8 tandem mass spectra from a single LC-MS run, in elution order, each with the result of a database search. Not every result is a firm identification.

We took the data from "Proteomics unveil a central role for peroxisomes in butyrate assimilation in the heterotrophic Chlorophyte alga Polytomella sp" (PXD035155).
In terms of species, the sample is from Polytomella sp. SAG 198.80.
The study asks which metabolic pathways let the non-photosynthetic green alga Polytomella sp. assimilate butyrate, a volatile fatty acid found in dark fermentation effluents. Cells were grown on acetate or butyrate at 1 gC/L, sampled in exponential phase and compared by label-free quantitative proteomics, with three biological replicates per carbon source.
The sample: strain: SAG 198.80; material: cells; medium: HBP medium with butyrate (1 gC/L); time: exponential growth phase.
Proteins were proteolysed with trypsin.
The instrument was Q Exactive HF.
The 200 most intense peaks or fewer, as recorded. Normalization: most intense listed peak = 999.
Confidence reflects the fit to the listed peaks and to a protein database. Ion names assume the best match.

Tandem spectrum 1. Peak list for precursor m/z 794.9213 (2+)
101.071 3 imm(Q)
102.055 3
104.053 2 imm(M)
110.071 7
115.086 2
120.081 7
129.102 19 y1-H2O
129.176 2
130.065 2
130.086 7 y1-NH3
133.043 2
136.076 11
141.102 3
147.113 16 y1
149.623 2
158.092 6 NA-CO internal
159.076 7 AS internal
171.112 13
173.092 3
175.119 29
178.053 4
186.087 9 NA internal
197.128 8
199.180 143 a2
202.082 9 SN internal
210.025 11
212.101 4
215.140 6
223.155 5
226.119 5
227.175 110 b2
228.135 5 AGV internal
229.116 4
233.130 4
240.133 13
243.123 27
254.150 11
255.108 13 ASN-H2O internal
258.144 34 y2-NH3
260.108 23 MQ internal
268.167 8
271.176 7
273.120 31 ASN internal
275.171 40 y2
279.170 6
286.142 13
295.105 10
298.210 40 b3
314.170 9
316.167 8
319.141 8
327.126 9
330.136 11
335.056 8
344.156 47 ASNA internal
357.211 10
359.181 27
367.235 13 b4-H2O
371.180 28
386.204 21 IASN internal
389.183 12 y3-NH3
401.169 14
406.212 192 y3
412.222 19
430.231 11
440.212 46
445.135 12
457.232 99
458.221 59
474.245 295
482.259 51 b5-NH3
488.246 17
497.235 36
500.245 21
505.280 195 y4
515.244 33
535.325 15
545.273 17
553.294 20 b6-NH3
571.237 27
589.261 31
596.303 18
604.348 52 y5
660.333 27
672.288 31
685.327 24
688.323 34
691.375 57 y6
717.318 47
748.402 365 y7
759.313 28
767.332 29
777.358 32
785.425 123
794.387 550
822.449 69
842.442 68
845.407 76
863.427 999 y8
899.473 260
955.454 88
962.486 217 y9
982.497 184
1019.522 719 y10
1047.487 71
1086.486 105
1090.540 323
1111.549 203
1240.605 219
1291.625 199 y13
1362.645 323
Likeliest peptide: LIASNAGVN[Deamidated]GSVVMQK (secure)
Modifications: deamidation on N9 | Elemental formula: C67H117N19O23S | Mass error: -0.6 ppm | Protein match: Uncharacterized protein (PPAR00522_LOCUS17685, A0A7S0VJG3)

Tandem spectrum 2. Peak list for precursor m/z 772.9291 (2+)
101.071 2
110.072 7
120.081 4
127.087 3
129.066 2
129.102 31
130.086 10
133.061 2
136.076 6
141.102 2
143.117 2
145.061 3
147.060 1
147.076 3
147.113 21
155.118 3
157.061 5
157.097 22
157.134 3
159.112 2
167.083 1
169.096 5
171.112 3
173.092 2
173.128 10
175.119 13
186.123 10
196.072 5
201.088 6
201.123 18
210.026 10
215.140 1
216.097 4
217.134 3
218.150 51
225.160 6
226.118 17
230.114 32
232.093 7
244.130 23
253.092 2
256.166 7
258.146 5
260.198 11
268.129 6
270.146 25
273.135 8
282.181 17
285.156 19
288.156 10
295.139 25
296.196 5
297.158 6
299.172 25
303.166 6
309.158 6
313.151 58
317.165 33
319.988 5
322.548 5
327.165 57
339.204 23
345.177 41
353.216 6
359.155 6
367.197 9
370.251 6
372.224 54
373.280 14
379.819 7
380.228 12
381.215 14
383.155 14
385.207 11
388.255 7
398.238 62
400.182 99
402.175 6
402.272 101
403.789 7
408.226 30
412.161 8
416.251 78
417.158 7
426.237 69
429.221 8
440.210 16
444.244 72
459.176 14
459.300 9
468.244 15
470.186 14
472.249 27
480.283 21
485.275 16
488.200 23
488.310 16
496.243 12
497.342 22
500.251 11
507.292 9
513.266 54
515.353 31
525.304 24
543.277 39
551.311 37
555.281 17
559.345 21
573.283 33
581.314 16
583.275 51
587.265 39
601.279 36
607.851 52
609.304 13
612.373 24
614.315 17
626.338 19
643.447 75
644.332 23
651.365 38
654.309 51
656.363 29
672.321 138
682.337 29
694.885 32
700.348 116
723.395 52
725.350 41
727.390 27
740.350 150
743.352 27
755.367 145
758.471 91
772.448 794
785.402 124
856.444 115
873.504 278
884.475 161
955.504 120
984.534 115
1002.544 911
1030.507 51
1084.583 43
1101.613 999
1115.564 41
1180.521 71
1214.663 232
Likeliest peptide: unassigned

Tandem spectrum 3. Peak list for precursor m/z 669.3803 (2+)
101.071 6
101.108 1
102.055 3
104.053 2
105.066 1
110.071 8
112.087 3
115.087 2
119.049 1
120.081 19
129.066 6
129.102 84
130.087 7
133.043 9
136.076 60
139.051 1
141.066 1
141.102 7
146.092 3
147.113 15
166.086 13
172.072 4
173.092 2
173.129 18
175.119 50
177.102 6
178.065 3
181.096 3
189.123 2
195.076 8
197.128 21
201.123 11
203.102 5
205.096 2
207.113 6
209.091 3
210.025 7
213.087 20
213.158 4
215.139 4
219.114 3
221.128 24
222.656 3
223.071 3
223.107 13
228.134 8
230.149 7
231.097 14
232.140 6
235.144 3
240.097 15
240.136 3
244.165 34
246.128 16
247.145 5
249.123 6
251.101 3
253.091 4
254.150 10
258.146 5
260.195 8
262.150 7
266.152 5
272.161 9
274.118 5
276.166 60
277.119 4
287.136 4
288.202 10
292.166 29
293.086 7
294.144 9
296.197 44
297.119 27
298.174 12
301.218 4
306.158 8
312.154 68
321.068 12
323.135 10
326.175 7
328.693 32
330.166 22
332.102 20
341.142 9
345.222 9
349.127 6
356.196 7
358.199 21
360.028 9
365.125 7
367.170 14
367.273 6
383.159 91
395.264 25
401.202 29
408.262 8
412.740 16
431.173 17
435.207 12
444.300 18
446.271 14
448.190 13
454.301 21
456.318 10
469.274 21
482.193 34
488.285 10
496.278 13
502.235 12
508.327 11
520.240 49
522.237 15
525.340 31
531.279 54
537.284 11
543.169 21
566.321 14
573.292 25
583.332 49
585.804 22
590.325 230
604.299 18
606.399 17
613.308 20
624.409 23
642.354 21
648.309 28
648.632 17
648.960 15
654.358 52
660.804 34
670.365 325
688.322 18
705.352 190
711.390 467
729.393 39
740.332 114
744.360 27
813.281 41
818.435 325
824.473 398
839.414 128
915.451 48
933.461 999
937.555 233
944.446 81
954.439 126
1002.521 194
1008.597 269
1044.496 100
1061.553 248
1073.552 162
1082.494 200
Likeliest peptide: no reliable match

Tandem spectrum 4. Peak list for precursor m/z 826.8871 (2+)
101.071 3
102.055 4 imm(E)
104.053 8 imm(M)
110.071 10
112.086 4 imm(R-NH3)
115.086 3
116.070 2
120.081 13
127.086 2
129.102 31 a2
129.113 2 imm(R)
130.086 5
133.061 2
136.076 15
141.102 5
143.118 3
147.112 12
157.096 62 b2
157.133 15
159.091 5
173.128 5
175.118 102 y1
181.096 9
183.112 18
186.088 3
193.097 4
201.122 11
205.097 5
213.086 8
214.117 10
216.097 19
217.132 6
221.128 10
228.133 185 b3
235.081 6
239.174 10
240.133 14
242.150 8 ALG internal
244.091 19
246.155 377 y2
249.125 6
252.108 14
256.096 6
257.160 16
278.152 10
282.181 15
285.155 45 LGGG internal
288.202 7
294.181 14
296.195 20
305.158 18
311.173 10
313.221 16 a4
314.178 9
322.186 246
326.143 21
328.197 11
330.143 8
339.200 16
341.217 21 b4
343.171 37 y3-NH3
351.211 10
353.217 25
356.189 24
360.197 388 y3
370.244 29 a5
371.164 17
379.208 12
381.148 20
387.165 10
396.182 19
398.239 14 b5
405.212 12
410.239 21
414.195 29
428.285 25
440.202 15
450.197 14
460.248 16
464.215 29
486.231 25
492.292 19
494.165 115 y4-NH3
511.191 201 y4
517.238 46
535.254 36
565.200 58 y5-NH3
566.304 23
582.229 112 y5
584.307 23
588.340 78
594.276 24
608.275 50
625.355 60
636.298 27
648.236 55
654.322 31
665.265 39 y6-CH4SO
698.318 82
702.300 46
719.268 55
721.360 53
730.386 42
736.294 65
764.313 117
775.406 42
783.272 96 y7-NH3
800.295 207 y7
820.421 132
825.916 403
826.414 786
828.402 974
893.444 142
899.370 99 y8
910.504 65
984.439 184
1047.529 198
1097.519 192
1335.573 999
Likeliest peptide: GVALGGGLEVAM[Oxidation]AC[Trioxidation]NAR (probable)
Modifications: oxidation on M12 and trioxidation on C14 | Elemental formula: C65H113N21O25S2 | Mass error: -3.7 ppm | Protein match: 3-hydroxyacyl-CoA dehydrogenase (PPAR00522_LOCUS4198, A0A7S0UTE4)

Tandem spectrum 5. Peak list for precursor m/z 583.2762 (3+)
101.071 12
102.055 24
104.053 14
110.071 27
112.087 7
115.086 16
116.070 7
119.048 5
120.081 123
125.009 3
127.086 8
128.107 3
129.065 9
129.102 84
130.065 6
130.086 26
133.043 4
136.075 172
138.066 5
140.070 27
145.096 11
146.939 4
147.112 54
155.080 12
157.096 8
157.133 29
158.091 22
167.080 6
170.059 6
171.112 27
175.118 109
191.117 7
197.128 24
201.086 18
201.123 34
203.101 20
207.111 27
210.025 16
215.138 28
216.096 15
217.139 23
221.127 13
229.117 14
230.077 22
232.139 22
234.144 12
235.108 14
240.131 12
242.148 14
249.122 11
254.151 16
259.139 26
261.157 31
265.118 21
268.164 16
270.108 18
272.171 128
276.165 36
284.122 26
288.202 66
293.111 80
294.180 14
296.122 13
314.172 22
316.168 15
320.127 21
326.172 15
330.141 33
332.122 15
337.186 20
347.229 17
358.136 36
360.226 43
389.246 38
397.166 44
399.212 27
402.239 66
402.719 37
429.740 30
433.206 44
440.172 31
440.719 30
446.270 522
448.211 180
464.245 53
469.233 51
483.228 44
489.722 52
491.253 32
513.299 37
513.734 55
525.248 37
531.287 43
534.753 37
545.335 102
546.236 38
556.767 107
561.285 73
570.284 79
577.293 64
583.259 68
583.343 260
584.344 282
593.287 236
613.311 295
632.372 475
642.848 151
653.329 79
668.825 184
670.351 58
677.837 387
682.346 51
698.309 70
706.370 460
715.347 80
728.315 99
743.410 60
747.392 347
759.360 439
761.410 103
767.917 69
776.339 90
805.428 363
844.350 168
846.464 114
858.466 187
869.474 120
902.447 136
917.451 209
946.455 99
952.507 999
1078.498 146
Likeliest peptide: no peptide assigned

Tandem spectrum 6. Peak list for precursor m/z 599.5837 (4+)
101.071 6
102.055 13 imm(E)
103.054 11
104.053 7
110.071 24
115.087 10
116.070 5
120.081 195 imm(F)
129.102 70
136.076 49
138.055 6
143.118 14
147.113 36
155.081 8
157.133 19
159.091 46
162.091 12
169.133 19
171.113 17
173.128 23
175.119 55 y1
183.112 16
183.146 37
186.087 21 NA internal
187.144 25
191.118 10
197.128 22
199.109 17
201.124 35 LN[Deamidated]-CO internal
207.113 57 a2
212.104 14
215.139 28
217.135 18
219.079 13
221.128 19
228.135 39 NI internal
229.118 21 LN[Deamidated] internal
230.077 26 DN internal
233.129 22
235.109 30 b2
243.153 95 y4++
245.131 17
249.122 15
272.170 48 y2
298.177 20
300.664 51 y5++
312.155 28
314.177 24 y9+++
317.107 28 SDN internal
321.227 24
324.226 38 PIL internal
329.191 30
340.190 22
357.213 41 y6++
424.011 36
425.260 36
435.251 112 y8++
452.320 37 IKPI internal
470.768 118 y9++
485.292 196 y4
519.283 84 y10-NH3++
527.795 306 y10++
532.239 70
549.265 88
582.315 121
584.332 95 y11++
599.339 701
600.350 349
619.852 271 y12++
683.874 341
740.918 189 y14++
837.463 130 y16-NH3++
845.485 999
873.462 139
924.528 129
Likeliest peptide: FSDNIKPILEALNAGVLN[Deamidated]GRPR (secure)
Modifications: deamidation on N18 | Elemental formula: C106H175N31O32 | Mass error: +1.6 ppm | Protein match: Uncharacterized protein (PPAR00522_LOCUS13885, A0A6U0WEY4)

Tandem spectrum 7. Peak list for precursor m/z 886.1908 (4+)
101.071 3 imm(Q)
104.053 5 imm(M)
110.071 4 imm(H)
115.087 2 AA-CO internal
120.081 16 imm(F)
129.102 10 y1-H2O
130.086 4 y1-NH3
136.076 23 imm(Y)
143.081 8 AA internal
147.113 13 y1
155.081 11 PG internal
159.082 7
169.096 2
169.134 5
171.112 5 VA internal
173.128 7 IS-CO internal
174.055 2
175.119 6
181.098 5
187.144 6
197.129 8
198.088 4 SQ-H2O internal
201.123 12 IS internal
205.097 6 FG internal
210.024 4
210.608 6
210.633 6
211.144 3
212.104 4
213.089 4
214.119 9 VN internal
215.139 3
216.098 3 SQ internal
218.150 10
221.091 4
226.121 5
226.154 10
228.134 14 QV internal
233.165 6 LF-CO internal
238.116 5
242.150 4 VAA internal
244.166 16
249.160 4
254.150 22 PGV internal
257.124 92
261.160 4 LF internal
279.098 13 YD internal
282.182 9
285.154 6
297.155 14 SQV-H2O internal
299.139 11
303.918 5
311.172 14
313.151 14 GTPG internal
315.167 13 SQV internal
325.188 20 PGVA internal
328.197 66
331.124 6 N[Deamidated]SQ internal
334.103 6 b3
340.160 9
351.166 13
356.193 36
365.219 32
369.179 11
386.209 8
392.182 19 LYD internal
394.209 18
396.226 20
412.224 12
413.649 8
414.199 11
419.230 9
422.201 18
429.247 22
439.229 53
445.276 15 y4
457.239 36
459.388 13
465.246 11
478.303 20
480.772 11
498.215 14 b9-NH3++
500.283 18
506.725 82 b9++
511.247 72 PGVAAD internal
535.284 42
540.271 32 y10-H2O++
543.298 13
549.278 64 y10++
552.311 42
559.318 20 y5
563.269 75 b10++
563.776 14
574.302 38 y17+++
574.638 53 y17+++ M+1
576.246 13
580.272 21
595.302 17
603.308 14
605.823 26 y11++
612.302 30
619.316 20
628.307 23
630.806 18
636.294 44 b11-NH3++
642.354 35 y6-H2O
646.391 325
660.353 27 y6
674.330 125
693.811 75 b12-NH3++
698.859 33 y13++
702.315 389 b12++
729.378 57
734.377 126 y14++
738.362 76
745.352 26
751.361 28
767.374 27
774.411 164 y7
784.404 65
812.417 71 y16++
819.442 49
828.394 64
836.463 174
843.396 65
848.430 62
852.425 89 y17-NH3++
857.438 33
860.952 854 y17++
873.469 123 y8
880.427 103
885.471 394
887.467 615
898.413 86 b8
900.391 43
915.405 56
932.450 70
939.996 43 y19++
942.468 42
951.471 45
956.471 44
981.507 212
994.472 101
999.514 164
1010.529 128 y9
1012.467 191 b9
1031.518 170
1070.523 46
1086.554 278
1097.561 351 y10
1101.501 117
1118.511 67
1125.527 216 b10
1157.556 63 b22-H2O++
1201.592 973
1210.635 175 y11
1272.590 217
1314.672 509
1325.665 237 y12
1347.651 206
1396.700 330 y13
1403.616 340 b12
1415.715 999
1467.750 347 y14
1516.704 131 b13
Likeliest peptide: MN[Deamidated]SQVSHLNLYDLFGTPGVAADISHVNTNAQVK (probable)
Modifications: deamidation on N2 | Elemental formula: C154H241N43O51S | Mass error: +0.9 ppm | Protein match: Malate dehydrogenase (PPAR00522_LOCUS17819, A0A6U0Y689)

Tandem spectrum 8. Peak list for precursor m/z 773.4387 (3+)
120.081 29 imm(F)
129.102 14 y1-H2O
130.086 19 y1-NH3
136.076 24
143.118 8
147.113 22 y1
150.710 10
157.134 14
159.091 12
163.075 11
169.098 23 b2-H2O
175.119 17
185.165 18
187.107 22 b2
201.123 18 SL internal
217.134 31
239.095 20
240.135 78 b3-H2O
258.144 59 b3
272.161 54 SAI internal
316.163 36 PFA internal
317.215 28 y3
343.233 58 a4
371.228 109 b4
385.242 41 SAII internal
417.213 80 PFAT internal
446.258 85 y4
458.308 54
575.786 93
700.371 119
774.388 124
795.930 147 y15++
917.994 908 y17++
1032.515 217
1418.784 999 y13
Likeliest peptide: VSAIIPFATPAQIESLIVEAVK + a sodium ion in place of a proton (+21.982 Da) (site open) (uncertain)